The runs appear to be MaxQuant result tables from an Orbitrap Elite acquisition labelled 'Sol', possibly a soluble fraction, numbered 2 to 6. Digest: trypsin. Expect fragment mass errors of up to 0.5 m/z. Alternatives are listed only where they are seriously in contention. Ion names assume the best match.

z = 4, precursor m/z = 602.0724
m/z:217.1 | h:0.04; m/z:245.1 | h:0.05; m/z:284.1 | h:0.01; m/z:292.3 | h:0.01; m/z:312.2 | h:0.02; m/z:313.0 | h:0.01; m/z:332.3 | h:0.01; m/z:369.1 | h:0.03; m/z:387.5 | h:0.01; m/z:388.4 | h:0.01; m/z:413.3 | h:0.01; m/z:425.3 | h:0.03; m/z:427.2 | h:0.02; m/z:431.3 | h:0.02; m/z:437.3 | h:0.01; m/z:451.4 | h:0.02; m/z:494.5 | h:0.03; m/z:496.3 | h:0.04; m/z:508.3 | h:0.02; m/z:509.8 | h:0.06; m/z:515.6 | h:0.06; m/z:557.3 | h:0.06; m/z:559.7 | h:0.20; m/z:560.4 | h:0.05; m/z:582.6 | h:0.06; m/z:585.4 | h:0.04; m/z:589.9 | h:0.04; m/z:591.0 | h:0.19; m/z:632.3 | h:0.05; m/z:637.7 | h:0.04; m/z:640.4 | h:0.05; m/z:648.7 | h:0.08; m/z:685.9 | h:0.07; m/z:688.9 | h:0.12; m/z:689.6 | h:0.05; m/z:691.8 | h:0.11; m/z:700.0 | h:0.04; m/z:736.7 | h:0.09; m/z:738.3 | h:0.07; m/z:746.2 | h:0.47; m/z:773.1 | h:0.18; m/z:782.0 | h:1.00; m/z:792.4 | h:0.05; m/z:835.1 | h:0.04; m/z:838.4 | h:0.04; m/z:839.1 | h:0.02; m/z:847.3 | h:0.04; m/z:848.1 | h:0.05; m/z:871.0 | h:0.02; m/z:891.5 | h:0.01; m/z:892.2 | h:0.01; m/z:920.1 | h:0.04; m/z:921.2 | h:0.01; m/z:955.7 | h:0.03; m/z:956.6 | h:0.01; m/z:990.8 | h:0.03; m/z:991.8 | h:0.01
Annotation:
- 425.3: y3
- 496.3: y4
- 648.7: y17+++
- 691.8: y18+++
- 746.2: y19+++
- 835.1: b14++
- 920.1: b16++
- 955.7: b17++
Candidates:
* GLYQELEHKGRLEDLGAALHR - 99%
Modified residues: none
Formula: C105H169N33O32
Theoretical neutral mass: 2404.2611 Da
Precursor mass error: -0.3 ppm
Explained intensity: 21%
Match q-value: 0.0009
Order taken from the database: G1-L2, E5-D14, L15-G16, L19-R21